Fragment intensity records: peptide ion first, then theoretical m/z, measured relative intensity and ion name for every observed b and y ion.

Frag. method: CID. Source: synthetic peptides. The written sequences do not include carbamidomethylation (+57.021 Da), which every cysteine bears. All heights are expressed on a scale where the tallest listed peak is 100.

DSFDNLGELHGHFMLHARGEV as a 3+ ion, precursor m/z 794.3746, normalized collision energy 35
247.129|1 y2
266.148|1 y5²⁺
304.150|1 y3
334.677|2 y6²⁺
350.135|1 b3
391.219|1 y7²⁺
460.251|2 y4
465.162|2 b4
530.274|3 y9²⁺
531.289|6 y5
564.751|1 b10²⁺
579.205|3 b5
593.262|2 b11²⁺
598.803|2 y10²⁺
627.314|15 y11²⁺
661.792|5 b12²⁺
668.347|11 y6
692.289|13 b6
695.844|17 y12²⁺
735.326|22 b13²⁺
749.310|14 b7
752.385|24 y13²⁺
781.432|9 y7
800.846|1 b14²⁺
816.907|10 y14²⁺
845.418|100 y15²⁺
857.388|7 b15²⁺
878.353|2 b8
901.960|15 y16²⁺
912.472|8 y8
925.918|6 b16²⁺
958.981|37 y17²⁺
961.436|4 b17²⁺
991.437|3 b9
1016.495|37 y18²⁺
1039.487|2 b18²⁺
1059.540|6 y9
1067.997|2 b19²⁺
1090.029|10 y19²⁺
1128.496|4 b10
1132.519|11 b20²⁺
1133.545|5 y20²⁺
1185.517|1 b11
1196.599|2 y10
1253.621|3 y11
1322.576|1 b12
1390.680|1 y12
1469.644|1 b13
1503.764|1 y13
1713.769|1 b15

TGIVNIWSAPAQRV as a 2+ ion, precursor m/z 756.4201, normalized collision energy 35
272.160|3 b3
274.187|2 y2
371.229|3 b4
402.246|2 y3
457.746|1 y8²⁺
473.283|2 y4
485.272|4 b5
514.288|1 y9²⁺
570.336|100 y5
571.309|26 y10²⁺
598.356|22 b6
620.844|3 y11²⁺
641.373|34 y6
677.385|1 y12²⁺
697.881|17 b13²⁺
705.896|1 y13²⁺
728.405|39 y7
784.435|11 b7
871.467|10 b8
914.484|78 y8
942.504|27 b9
1027.568|10 y9
1039.557|1 b10
1110.594|1 b11
1141.611|17 y10
1238.653|3 b12
1240.680|4 y11
1353.764|1 y12

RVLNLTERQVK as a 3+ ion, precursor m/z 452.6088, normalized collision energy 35
128.592|1 b2²⁺
147.113|1 y1
187.624|1 y3²⁺
298.698|1 b5²⁺
374.240|1 y3
380.719|4 y6²⁺
437.261|1 y7²⁺
483.304|54 b4
494.283|1 y8²⁺
530.341|5 y4
596.388|23 b5
605.357|100 b10²⁺
659.383|18 y5
697.436|2 b6
760.431|13 y6
826.478|6 b7
873.515|1 y7
982.579|1 b8
987.558|1 y8
1100.642|1 y9
1110.638|1 b9
1199.711|1 y10
1209.706|1 b10